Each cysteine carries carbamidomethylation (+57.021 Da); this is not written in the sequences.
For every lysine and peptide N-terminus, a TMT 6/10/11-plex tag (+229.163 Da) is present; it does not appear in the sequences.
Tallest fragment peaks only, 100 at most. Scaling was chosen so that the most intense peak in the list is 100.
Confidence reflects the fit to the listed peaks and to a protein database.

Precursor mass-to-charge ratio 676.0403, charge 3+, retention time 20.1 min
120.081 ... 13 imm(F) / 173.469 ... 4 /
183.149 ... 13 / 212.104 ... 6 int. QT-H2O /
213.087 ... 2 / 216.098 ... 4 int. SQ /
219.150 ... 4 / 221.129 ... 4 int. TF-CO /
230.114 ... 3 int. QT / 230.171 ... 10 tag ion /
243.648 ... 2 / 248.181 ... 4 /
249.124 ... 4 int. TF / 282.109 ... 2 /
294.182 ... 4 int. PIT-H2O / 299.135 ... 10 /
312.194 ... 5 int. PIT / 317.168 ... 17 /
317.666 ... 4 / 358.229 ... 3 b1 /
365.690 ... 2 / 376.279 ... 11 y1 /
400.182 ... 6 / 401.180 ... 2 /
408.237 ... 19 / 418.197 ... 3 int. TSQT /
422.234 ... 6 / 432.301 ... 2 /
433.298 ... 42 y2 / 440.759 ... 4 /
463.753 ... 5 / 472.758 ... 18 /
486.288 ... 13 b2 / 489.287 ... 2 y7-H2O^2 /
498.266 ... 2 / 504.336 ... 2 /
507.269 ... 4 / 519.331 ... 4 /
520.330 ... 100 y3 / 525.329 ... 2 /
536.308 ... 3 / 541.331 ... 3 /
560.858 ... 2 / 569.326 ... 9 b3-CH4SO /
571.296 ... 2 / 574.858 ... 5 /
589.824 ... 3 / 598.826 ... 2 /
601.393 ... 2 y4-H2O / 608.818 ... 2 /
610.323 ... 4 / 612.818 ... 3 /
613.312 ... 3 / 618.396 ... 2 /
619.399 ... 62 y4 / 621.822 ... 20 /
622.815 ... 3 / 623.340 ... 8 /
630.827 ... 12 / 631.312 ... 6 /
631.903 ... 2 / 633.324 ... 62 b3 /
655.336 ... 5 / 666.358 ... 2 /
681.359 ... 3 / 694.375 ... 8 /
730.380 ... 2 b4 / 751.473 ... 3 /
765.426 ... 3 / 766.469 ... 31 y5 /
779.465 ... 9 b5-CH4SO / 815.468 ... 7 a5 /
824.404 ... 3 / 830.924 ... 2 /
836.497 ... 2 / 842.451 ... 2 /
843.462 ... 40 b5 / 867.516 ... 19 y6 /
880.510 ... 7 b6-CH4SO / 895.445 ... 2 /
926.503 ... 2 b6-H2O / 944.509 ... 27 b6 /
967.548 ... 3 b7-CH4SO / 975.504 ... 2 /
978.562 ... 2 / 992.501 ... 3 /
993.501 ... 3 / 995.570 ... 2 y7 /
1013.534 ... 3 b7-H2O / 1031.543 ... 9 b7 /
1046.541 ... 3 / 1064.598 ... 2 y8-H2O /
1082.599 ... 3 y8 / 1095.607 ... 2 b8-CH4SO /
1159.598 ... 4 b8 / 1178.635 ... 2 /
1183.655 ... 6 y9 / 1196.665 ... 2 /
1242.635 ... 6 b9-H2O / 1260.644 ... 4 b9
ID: QQM(+15.99)PITSQTFVSGK - firm, 99%
Mods: oxidation on M3
Formula: C83[13C]8H150N20[15N]2O27S
Error: +1.0 ppm
Cleavages seen: 13 of 13
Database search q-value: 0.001
Protein: FAS1 domain-containing protein (CHLRE_09g393450v5, A0A2K3DDB9)
Residues the ladder does not order: none

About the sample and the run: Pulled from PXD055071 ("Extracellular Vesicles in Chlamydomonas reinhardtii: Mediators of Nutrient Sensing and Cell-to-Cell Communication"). The sample derives from Chlamydomonas reinhardtii. The sample: material: extracellular vesicles from culture medium. The digesting enzyme was trypsin. The peptide ions were fragmented by HCD; the mass spectrometer was Orbitrap Fusion.